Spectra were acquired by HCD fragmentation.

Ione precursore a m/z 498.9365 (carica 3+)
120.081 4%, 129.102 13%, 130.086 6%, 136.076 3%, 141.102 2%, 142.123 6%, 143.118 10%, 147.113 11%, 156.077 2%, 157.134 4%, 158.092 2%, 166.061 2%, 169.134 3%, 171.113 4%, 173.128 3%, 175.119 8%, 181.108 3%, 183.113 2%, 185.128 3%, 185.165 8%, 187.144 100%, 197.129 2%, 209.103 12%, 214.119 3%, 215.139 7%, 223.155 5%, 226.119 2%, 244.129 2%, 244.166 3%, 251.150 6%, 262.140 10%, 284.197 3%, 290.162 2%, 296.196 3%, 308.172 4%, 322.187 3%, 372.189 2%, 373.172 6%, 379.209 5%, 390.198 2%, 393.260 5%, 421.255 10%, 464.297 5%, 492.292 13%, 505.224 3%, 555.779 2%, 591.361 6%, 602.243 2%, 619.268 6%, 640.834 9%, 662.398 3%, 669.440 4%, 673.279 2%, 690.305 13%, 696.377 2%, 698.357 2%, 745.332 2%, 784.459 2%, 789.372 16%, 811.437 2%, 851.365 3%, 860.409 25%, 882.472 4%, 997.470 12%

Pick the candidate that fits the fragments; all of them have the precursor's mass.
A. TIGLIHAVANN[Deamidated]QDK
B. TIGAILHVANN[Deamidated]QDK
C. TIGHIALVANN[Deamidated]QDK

Choice A, TIGLIHAVANN[Deamidated]QDK. Matches (b and y ions) = 12 for A, 9 for B and 9 for C.

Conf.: probable, 95%
Fragment matches: 187.144 [a2], 860.409 [y8], 789.372 [y7], 690.305 [y6], 129.102 [y1-H2O], 209.103 [internal-HA], 997.470 [y9], 147.113 [y1], 143.118 [internal-IG-CO], 262.140 [y2], 421.255 [internal-GLIH], 640.834 [y12++], 215.139 [b2], 619.268 [y5], 130.086 [y1-NH3], 251.150 [internal-IH], 373.172 [y3-NH3], 379.209 [internal-HAVA], 223.155 [internal-IH-CO], 308.172 [internal-HAV], 171.113 [internal-IG], 181.108 [internal-HA-CO], 244.166 [a3], 322.187 [internal-IHA], 505.224 [y4], 284.197 [internal-IGL], 197.129 [b2-H2O], 244.129 [y2-H2O], 390.198 [y3], 372.189 [y3-H2O], 555.779 [y10++], 602.243 [y5-NH3], 673.279 [y6-NH3]